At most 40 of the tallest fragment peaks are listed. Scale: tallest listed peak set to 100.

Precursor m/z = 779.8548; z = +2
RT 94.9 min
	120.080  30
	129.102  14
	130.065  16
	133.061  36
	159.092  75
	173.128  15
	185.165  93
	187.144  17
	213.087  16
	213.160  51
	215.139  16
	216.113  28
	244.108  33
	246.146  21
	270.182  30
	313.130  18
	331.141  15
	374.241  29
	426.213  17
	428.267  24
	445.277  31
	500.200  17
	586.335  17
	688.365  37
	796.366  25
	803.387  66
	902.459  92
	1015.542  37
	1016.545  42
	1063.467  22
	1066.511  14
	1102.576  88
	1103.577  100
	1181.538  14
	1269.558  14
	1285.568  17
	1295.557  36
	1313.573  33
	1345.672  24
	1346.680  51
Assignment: ETFDFRPGMMTIN (confidence 90%)
PTMs: none
Formula: C68H103N17O21S2
Error: -0.3 ppm
Share of listed intensity explained: 19%
Fragment ions:
imm(F)	120.08
y1+	133.06
b2-H2O+	213.09
y2+	246.15
b6+	796.37
b9-H2O+	1063.47
y9+	1066.51
y10+	1181.54
a11+	1285.57
b11-H2O+	1295.56
b11+	1313.57

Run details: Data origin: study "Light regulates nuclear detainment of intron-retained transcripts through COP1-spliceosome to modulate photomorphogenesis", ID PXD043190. The sample was sourced from Arabidopsis thaliana. The sample: genotype: DCS3 overexpression (HA tag); treatment: immunoprecipitation bait DCS3 (HA tag). Proteins were subjected to digestion with trypsin. The instrument in this experiment was Orbitrap Fusion; ions were fragmented by HCD.